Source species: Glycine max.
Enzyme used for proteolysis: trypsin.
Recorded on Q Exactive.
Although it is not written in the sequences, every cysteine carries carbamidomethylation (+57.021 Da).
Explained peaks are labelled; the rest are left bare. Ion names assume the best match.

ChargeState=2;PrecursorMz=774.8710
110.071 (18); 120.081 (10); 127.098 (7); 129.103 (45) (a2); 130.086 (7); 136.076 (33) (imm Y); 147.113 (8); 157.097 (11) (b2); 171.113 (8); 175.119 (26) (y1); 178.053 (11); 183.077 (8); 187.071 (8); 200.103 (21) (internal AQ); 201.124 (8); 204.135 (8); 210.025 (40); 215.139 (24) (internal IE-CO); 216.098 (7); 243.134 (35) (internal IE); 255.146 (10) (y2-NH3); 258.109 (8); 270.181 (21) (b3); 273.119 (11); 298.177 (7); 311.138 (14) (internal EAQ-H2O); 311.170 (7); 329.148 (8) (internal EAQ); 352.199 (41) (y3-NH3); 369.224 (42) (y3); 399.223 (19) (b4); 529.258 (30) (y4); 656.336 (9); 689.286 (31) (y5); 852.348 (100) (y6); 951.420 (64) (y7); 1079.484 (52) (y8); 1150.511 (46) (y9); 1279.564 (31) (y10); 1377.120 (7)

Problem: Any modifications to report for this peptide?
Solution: No.

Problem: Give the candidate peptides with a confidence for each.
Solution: GVIEAQVYCCPPR
Chance of being right: 99%

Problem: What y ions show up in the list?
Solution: y1, y3, y4, y5, y6, y7, y8, y9 and y10.

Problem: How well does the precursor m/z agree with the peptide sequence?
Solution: Theory gives m/z 774.8685; the error is then +3.2 ppm.

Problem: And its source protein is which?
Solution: Tyrosinase copper-binding domain-containing protein (LOC100037473, A0A0R0JCW2), residues 91 to 103.